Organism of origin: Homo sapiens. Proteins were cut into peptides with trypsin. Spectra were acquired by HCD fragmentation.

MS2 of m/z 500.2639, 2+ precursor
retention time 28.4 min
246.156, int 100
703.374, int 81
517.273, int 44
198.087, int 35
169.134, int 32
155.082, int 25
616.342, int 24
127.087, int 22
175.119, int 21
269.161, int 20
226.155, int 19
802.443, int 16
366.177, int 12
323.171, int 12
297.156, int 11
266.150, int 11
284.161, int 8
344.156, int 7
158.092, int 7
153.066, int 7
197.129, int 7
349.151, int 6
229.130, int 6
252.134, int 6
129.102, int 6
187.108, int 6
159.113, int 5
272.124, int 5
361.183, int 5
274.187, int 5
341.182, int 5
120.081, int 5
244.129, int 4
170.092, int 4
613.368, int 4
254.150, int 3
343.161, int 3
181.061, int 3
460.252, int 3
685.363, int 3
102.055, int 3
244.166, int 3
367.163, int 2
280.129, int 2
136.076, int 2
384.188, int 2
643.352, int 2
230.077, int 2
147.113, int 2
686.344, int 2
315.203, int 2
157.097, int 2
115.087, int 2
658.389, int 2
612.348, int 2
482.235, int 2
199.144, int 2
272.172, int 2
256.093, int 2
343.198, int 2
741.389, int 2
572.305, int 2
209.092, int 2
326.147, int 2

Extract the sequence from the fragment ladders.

Precursor: m/z 500.2639; charge: 2+; neutral mass: 998.513 Da.

y ladder, read from the C-terminal end, beginning with water plus a proton (19.018):
y1 175.119: +156.101 = R
y2 246.156: +71.037 = A
y3 361.183: +115.027 = D
y4 460.252: +99.069 = V
y5 517.273: +57.021 = G
y6 616.342: +99.069 = V
y7 703.374: +87.032 = S
y8 802.443: +99.069 = V
Difference between MH+ and the last y ion: 197.08 = a gap, not read here

Beginning at a proton (1.007), read the b ions from the N-terminus:
b? 198.087: +197.080 = a gap, not read here
b? 297.156: +99.069 = V
b? 384.188: +87.032 = S

So far the sequence reads (197.080 Da)VSVGVDAR, with masses in place of the unread parts.

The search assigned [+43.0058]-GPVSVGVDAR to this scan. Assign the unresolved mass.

[+43.0058]-GP weighs 197.080, for the gap of 197.080.
The peptide's calculated mass is 998.515 Da.

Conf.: high
Labelled peaks: {"175.119": "y1 +R", "246.156": "y2 +A", "361.183": "y3 +D", "460.252": "y4 +V", "517.273": "y5 +G", "616.342": "y6 +V", "703.374": "y7 +S", "802.443": "y8 +V", "198.087": "b2 +[+43.0058]-GP", "297.156": "b3 +V", "384.188": "b4 +S", "158.092": "y1-NH3", "229.130": "y2-NH3", "344.156": "y3-NH3", "685.363": "y7-H2O", "686.344": "y7-NH3", "366.177": "b4-H2O", "170.092": "a2", "269.161": "a3", "129.102": "internal VG-CO", "157.097": "internal VG", "159.113": "internal VS-CO", "169.134": "internal PV-CO", "187.108": "internal VS", "197.129": "internal PV", "244.129": "internal SVG", "266.150": "internal PVS-H2O", "272.124": "internal GVD", "284.161": "internal PVS", "343.161": "internal GVDA", "343.198": "internal VSVG"}